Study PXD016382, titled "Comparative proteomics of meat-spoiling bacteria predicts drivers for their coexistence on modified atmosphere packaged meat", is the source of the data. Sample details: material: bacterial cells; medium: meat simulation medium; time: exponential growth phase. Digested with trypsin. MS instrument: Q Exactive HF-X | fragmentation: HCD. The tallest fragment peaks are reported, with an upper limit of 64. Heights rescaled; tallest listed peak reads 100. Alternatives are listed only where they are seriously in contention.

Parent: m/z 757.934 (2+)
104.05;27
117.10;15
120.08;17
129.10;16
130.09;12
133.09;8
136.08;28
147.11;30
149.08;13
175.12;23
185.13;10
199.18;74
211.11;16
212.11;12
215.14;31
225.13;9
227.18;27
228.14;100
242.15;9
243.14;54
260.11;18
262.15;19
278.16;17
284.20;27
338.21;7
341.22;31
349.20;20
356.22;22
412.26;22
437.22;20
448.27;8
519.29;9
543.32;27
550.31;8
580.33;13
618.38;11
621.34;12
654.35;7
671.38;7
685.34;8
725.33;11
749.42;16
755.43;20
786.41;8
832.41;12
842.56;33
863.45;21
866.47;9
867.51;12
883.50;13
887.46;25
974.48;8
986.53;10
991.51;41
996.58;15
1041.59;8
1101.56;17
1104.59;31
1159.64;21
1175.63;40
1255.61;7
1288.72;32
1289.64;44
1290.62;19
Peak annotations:
147.11	y1 +K
278.16	y2 +M
349.20	y3 +A
448.27	y4 +V
618.38	y6 +GI
755.43	y7 +H
883.50	y8 +Q
996.58	y9 +L
1159.64	y10 +Y
580.33	y10 2+
243.14	b2 +EL
356.22	b3 +I
519.29	b4 +Y
129.10	y1-H2O
130.09	y1-NH3
866.47	y8-NH3
225.13	b2-H2O
338.21	b3-H2O
215.14	a2
749.42	precursor-NH3 2+
284.20	internal IVA
104.05	imm. M
136.08	imm. Y
Top hit: ELIYLQHGIVAMK, probability 99%
Modifications: none
Theoretical neutral mass: 1513.8327 Da
Share of listed intensity explained: 33%
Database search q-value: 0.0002
Observed mass: 1513.853 Da
Residues the ladder does not order: E1-L2, G8-I9
Another precursor seems to contribute: VQIAIQNQAIFDR (2+, m/z 758.43): y1 175.12, b2 228.14, b3 341.22, b4 412.26, y3 437.22, y4 550.31, y5 621.34, y7 863.45, y8 991.51, y9 1104.59, y10 1175.63, y11 1288.72